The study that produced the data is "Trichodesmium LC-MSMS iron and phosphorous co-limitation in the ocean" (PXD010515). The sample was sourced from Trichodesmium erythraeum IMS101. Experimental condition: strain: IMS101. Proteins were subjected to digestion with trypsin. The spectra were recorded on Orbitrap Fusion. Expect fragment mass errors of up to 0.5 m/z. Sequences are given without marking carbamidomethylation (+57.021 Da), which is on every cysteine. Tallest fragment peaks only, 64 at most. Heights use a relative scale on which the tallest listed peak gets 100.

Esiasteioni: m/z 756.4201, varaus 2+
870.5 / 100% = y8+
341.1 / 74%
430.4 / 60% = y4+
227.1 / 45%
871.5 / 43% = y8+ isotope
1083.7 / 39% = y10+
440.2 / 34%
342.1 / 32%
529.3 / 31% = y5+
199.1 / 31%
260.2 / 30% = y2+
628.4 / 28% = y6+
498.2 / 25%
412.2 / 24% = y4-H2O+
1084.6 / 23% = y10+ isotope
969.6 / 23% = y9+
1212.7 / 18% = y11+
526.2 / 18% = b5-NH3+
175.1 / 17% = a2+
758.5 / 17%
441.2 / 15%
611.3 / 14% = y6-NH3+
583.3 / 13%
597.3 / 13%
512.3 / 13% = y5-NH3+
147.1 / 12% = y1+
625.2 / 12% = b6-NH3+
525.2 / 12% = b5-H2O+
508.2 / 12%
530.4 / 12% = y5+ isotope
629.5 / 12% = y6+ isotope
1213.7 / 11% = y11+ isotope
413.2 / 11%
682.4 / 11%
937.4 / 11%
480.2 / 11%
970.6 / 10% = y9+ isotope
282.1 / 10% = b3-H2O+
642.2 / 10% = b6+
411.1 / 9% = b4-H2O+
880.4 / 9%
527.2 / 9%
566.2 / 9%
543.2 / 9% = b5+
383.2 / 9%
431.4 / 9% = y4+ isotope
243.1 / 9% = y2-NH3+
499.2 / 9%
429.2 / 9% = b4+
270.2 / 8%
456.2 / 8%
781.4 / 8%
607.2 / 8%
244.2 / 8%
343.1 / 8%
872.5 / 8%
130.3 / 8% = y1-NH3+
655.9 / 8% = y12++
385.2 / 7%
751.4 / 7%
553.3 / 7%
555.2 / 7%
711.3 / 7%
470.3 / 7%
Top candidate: DSPENVLEVVGILK (99%)
Molecular formula: C67H114N16O23
Calculated monoisotopic mass: 1510.8243 Da
Precursor error: +0.9 ppm
Explained intensity: 56%
Bond coverage: 10 of 13
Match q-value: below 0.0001
Source protein: CO2 hydration protein (Tery_0347, Q119K6)
Location: 29-42
Species: Trichodesmium erythraeum
Order taken from the database: D1-S2, L7-E8, G11-I12